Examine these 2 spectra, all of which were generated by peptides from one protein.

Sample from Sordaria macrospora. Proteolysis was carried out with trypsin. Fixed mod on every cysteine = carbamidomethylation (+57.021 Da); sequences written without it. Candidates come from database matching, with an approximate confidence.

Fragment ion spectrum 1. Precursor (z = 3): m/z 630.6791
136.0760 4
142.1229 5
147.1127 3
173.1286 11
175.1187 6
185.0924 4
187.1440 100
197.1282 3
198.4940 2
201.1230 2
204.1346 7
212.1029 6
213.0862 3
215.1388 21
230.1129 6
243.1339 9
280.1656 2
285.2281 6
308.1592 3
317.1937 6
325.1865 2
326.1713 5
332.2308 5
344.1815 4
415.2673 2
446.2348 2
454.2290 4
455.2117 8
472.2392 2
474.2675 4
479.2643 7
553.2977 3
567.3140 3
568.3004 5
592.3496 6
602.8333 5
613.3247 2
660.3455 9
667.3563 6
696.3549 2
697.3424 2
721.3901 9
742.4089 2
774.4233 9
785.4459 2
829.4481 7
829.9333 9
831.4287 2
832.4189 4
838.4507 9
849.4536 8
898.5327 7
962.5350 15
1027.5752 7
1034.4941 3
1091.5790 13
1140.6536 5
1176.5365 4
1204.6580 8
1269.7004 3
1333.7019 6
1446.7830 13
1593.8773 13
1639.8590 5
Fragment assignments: y1 at 147.1127, y2 at 204.1346, y3 at 332.2308, y4 at 479.2643, y5 at 592.3496, y6 at 721.3901, y7 at 849.4536, y8 at 962.5350, y9 at 1091.5790, y10 at 1204.6580, y10 2+ at 602.8333, y11 at 1333.7019, y11 2+ at 667.3563, y12 at 1446.7830, y13 2+ at 774.4233, y14 2+ at 838.4507, b2 at 215.1388, y4-CH4SO at 415.2673, y7-NH3 at 832.4189, y8-CH4SO at 898.5327, y9-CH4SO at 1027.5752, y11-CH4SO at 1269.7004, y14-H2O 2+ at 829.4481, y14-NH3 2+ at 829.9333, b2-H2O at 197.1282, b3-H2O at 325.1865, b3-NH3 at 326.1713, a2 at 187.1440, int. QT-H2O at 212.1029, int. QT at 230.1129, int. LE at 243.1339, int. TLE at 344.1815, int. QTLE at 472.2392
Call: TIQTLELELQEIM(+15.99)KGK - 99%

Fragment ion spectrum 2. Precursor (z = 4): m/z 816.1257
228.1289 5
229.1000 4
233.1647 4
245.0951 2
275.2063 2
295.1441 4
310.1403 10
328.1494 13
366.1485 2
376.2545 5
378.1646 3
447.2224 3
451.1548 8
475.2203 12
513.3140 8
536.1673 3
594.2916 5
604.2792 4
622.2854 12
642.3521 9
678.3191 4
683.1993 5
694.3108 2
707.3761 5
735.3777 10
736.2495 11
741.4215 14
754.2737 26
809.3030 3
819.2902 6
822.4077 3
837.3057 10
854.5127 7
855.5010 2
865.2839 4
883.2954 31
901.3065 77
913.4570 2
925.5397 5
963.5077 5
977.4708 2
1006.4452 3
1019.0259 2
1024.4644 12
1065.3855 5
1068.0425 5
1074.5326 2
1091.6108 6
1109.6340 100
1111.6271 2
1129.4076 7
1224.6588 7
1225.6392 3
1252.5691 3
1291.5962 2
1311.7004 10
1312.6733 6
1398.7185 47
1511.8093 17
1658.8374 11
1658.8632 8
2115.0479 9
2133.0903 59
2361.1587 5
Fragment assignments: y2 at 275.2063, y3 at 376.2545, y4 at 513.3140, y5 at 642.3521, y6 at 741.4215, y7 at 854.5127, y8 at 925.5397, y10 at 1109.6340, y11 at 1224.6588, y12 at 1311.7004, y13 at 1398.7185, y14 at 1511.8093, y15 at 1658.8632, y19 at 2133.0903, y21 at 2361.1587, b3 at 366.1485, b7 at 754.2737, b8 at 901.3065, b10 at 1129.4076, y10-H2O at 1091.6108, y19-H2O at 2115.0479, b7-H2O at 736.2495, b8-CH4SO at 837.3057, b8-H2O at 883.2954, int. PM at 229.1000, int. M(+15.99)P at 245.0951, int. FF at 295.1441, int. PTE-H2O at 310.1403, int. PTE at 328.1494, int. TEF at 378.1646, int. PTEF at 475.2203, int. PTEFF at 622.2854
Call: AFM(+15.99)TDDGM(+15.99)PMPTEFFLSSDPSAIVEHTKK - 99%

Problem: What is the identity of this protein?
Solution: glutamine--fructose-6-phosphate transaminase (isomerizing) (SMACR_00314, A0A8S9A5X9).

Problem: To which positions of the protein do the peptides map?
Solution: AFMTDDGMPMPTEFFLSSDPSAIVEHTKK (262-290), TIQTLELELQEIMKGK (323-338).

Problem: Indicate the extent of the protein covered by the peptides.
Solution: 45 of 700 residues covered (6%).